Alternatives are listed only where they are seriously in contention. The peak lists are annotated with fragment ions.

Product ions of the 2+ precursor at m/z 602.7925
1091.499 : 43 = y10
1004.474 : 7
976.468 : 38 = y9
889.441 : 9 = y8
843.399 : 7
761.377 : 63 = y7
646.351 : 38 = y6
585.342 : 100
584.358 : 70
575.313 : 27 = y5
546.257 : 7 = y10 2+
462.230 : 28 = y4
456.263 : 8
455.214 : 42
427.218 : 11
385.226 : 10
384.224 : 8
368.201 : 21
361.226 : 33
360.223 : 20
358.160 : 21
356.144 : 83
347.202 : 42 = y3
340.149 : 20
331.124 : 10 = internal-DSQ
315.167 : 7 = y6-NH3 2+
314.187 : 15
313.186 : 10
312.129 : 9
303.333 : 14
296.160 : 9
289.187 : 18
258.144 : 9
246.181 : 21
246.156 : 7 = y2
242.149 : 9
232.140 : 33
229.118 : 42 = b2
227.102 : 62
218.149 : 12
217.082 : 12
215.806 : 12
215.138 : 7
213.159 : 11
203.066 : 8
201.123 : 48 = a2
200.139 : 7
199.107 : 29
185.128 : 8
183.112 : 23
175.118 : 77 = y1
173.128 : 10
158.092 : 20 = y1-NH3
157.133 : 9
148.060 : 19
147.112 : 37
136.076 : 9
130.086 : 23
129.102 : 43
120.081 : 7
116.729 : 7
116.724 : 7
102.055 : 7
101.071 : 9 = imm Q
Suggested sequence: IDSQDALDTAR
Probability correct: 99%
Could also be: -
Modified residues: none
Molecular formula: C48H81N15O21
Error: -2.2 ppm
Measured neutral mass: 1203.570 Da
Residues whose order the peaks leave open: none

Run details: The proteins had been digested by trypsin. Tandem mass spectra were obtained on Q Exactive HF.